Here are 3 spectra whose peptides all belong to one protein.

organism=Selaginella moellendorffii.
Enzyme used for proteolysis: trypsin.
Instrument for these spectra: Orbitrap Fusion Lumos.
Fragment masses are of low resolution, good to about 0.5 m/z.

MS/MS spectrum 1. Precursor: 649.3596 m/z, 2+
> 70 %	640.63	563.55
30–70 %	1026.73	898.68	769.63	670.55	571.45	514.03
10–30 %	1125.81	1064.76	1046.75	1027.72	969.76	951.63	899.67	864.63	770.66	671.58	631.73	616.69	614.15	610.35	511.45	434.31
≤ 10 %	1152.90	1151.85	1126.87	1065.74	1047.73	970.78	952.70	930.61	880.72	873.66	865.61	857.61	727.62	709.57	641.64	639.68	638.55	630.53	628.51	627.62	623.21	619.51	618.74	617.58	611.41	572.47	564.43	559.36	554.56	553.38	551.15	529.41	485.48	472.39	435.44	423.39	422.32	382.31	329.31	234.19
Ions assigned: 234.19 y2 +SK; 434.31 y4 +SI; 571.45 y5 +H; 670.55 y6 +V; 769.63 y7 +V; 898.68 y8 +E; 969.76 y9 +A; 485.48 y9^2+; 1026.73 y10 +G; 514.03 y10^2+; 1125.81 y11 +V; 563.55 y11^2+; 614.15 y12^2+ +T; 329.31 b4; 529.41 b6 +AE; 628.51 b7 +V; 727.62 b8 +V; 864.63 b9 +H; 951.63 b10 +S; 1064.76 b11 +I; 1151.85 b12 +S; 553.38 y5-18; 880.72 y8-18; 382.31 b5-18; 511.45 b6-18; 709.57 b8-18; 1046.75 b11-18; 640.63 parent-18^2+; 435.44 y4 iso1; 572.47 y5 iso1; 671.58 y6 iso1; 770.66 y7 iso1; 865.61 b9 iso1; 899.67 y8 iso1; 970.78 y9 iso1; 1027.72 y10 iso1; 1047.73 b11-18 iso1; 1065.74 b11 iso1; 1126.87 y11 iso1; 1152.90 b12 iso1
First choice: ATVGAEVVHSISK
P(correct): 0.99

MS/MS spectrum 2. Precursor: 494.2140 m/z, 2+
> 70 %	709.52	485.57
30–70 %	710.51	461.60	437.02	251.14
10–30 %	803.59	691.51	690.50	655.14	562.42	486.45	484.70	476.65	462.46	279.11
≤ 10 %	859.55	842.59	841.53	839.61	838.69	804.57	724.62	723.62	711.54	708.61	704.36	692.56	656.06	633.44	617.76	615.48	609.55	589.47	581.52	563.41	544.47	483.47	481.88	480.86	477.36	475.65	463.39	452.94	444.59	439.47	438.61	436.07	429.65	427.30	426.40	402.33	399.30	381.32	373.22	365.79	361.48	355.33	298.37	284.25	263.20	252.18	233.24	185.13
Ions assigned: 284.25 y2 +HK; 399.30 y3 +D; 562.42 y4 +Y; 709.52 y5 +F; 437.02 y6^2+ +Y; 279.11 b2 +DY; 426.40 b3 +F; 589.47 b4 +Y; 704.36 b5 +D; 841.53 b6 +H; 381.32 y3-18; 544.47 y4-18; 251.14 a2; 485.57 parent-18^2+; 427.30 b3 iso1; 563.41 y4 iso1; 710.51 y5 iso1; 842.59 b6 iso1
First choice: DYFYDHK
P(correct): 0.99

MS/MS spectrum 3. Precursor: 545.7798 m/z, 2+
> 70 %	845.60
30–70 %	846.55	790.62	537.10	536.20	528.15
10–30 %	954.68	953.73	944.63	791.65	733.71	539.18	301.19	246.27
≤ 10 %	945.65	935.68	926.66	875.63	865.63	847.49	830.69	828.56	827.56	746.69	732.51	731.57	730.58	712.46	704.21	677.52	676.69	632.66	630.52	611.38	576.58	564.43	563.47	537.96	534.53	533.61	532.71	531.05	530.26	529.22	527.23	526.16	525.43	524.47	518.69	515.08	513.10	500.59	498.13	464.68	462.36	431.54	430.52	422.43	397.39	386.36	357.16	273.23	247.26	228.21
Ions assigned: 246.27 y2 +VK; 462.36 y4 +TD; 563.47 y5 +T; 676.69 y6 +I; 790.62 y7 +N; 953.73 y8 +Y; 301.19 b2 +HY; 528.15 b4 +NI; 730.58 b6 +TT; 845.60 b7 +D; 944.63 b8 +V; 935.68 y8-18; 397.39 b3-18; 611.38 b5-18; 712.46 b6-18; 827.56 b7-18; 926.66 b8-18; 273.23 a2; 537.10 parent-18^2+; 529.22 b4 iso1; 677.52 y6 iso1; 791.65 y7 iso1; 846.55 b7 iso1; 945.65 b8 iso1; 954.68 y8 iso1
First choice: HYNITTDVK
P(correct): 0.99

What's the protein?
Uncharacterized protein (SELMODRAFT_156847, D8SN26).

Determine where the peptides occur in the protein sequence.
DYFYDHK (22-28), HYNITTDVK (62-70), ATVGAEVVHSISK (196-208).

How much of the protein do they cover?
29 of its 276 residues (11%).